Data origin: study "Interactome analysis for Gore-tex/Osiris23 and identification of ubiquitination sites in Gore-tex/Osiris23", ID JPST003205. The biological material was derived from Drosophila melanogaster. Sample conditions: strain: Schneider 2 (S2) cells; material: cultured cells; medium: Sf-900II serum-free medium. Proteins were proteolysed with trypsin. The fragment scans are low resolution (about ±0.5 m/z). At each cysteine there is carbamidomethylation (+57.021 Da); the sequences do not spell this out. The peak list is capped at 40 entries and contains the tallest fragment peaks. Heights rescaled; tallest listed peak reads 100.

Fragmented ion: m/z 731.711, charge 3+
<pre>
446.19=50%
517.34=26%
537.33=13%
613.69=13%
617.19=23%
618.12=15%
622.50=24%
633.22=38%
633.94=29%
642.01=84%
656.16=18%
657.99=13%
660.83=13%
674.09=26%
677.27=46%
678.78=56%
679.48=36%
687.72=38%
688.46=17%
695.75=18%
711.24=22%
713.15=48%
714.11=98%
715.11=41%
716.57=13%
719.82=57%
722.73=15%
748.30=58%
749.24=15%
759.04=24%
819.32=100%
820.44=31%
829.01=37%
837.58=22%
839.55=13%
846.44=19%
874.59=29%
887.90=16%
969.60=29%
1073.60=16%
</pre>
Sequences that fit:
1. AALYTGGIVGGLSTIAACAPSDK, 99%
Mods: only the fixed ones | Monoisotopic mass: 2192.1147 Da | Matched intensity: 45% | Backbone bonds with an ion: 10 of 22 | From protein: RH72958p (Dmel\CG2076, Q9VZ34) | Location: 215-237 | Protein's organism: Drosophila melanogaster
Peak annotations: 446.19 y4, 517.34 y5 or y10^2, 537.33 b12^2, 617.19 y12^2, 622.50 b14-H2O^2, 677.27 y6, 687.72 b15^2, 748.30 y7, 749.24 y7 iso1, 759.04 b17^2, 819.32 y8, 820.44 y8 iso1, 837.58 y18^2, 846.44 b9, 874.59 b19^2, 887.90 y19^2, 969.60 y20^2, 1073.60 b12